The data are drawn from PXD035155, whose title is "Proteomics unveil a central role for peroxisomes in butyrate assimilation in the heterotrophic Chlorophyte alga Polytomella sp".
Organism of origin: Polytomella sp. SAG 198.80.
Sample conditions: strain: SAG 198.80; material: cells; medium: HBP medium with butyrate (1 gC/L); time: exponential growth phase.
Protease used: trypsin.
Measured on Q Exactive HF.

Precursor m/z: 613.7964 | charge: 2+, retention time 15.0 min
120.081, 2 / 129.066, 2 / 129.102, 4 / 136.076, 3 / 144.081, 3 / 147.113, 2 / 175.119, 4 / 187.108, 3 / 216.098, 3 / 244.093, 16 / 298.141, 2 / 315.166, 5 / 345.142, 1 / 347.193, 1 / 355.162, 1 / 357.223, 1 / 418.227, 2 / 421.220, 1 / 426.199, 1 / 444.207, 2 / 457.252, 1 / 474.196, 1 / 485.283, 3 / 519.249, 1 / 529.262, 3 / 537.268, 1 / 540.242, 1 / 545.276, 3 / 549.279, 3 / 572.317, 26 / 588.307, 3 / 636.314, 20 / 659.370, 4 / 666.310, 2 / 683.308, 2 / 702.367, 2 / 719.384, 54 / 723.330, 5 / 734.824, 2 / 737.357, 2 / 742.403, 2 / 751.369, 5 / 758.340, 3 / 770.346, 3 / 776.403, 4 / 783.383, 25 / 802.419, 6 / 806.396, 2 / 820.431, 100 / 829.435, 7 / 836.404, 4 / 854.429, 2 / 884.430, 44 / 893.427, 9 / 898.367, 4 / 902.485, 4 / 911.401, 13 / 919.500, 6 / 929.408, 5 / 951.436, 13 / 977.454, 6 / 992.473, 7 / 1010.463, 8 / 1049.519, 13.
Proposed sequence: AGDVTFSQVM[Oxidation]R
Match probability: 99%
Modifications: oxidation on M10; Molecular formula: C51H83N15O18S; Error: +1.7 ppm; Intensity explained: 64%; Backbone bonds with an ion: 8 of 10; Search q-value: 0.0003; Protein match: RRM domain-containing protein (PPAR00522_LOCUS14944, A0A7S0YK93); Residues: 134-144; Neutral mass: 1225.578 Da; Order not fixed by the main ion series: A1-G2, V9-M10
Peak labels: 820.43: y_7-64, 719.38: y_6-64, 884.43: y_7, 572.32: y_5-64, 783.38: y_6, 636.31: y_5, 244.09: b_3, 919.50: y_8-64, 315.17: SQV internal, 175.12: y_1, 216.10: a_3, 549.28: y_4, 485.28: y_4-64, 444.21: b_5, 120.08: F immonium, 129.07: b_2, 421.22: y_3, 357.22: y_3-64, 426.20: b_5-18